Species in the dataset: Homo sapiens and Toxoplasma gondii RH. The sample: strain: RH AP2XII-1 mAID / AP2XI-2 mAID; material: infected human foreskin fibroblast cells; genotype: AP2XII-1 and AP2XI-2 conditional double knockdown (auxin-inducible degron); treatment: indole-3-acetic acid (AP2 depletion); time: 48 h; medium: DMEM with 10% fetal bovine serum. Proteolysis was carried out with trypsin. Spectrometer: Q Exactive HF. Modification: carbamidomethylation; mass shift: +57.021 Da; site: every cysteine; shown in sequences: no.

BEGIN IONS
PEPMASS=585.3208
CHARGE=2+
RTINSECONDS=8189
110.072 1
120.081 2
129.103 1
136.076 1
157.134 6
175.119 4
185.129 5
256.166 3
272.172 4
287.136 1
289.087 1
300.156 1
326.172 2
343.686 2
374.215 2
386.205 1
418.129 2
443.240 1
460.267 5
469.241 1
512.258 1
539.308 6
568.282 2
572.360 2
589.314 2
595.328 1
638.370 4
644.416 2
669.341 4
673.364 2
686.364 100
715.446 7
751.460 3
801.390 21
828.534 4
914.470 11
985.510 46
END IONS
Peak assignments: 175.12: y1 +R; 460.27: y3 +WV; 589.31: y4 +E; 686.36: y5 +P; 343.69: y5++; 801.39: y6 +D; 914.47: y7 +L; 985.51: y8 +A; 185.13: b2 +AI; 256.17: b3 +A; 443.24: y3-NH3; 669.34: y5-NH3; 157.13: a2; 300.16: internal ALD; 326.17: internal LDP
Putative IDs:
#1 AIALDPEWVR: 99%
PTMs: none
Elemental formula: C54H84N14O15
Monoisotopic mass: 1168.6241 Da
Explained intensity: 80%
Backbone bonds with an ion: 7 of 9
Protein match: Ankyrin repeat containing protein / TPR domain-containing protein (BN1205_038240, B9Q0K8)
Protein's organism: Toxoplasma gondii
Stretches of unproven order: A1-I2, W8-V9